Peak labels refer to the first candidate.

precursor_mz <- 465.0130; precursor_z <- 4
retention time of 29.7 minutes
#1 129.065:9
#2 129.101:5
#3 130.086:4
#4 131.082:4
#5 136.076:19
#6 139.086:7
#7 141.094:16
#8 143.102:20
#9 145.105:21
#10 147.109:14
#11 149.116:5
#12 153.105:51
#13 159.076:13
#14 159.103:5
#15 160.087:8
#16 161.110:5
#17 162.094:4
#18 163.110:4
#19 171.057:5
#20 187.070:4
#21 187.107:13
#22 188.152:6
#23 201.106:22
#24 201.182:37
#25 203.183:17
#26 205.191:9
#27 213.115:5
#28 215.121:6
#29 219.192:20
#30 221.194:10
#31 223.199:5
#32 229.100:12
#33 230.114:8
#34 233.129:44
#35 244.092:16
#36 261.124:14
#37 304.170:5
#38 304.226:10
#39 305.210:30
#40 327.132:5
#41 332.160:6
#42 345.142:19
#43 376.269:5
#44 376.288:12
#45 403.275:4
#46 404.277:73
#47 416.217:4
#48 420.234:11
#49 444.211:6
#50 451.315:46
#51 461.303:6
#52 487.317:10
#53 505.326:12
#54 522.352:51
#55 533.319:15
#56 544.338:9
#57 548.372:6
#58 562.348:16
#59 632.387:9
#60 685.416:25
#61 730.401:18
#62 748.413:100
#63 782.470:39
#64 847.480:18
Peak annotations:
GA internal 129.065
TG-28 internal 131.082
imm Y 136.076
TG internal 159.076
AD internal 187.070
PM-28 internal 201.106
PM internal 229.100
TGA internal 230.114
PY-28 internal 233.129
GAD internal 244.092
PY internal 261.124
intact tag 305.210
PYA internal 332.160
TGAD internal 345.142
a1 376.288
b1 404.277
y1 451.315
b2-18 487.317
b2 505.326
y2 522.352
b3-18 544.338
b3 562.348
y3 685.416
b5-18 730.401
b5 748.413
y4 782.470
b6 847.480
Top hit: (+304.21)-VTGADVPMPYAK(+304.21) [firm]
Mods: an iTRAQ 8-plex tag on the N-terminus and an iTRAQ 8-plex tag on K12
Formula: C70[13C]14H137N19[15N]2O23S
Calculated mass: 1856.0327 Da
Error: -5.3 ppm
Explained intensity: 63%
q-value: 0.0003
Neutral mass: 1856.023 Da

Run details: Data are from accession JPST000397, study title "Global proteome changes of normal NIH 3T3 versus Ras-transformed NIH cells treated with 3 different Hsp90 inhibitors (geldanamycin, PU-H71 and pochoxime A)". Organism: Mus musculus. Protein cleavage by trypsin. Run on TripleTOF 5600.